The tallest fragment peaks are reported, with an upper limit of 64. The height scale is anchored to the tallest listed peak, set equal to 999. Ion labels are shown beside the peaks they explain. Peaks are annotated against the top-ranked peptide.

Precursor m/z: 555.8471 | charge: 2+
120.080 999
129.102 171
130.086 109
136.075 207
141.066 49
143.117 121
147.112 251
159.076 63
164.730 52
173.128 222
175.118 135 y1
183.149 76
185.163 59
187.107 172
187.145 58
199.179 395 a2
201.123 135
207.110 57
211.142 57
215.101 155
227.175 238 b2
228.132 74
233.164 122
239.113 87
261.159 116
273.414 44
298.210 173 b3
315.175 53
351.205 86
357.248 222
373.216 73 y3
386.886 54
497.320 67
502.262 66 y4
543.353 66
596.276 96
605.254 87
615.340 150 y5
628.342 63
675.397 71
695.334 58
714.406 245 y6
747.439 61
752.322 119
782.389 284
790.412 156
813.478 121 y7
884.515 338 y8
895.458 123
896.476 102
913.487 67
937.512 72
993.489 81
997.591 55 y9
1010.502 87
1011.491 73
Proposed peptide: LLAVVLEPTR (0.99)
Mods: none
Share of listed intensity explained: 26%
Taxon: Caenorhabditis elegans
Neutral mass: 1109.680 Da
Residues the ladder does not order: P8-T9

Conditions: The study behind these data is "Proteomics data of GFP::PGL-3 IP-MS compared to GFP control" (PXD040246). organism=Caenorhabditis elegans. Conditions of this sample: material: embryos; treatment: heat stress (26 °C); extract: GFP-Trap immunoprecipitation. The protease used was trypsin. Instrument: Orbitrap Exploris 480 (fragmentation by HCD).